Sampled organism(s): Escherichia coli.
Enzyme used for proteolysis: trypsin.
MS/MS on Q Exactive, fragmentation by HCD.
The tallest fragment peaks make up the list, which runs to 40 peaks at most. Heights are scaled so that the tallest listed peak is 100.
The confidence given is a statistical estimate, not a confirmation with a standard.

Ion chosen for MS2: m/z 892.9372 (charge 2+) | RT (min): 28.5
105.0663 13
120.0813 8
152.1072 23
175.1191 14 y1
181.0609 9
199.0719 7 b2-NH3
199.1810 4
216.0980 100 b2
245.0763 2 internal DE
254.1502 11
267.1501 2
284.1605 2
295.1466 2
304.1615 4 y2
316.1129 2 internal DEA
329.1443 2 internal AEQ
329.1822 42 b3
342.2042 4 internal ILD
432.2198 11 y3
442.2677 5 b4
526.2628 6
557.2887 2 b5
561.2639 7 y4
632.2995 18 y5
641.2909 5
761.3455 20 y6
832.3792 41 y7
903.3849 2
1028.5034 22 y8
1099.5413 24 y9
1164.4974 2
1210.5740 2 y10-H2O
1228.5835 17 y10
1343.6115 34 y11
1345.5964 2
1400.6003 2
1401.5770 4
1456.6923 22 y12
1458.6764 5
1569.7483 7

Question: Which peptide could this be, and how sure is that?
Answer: SQILDEAK[Crotonyl]AEAEQER, probability 0.99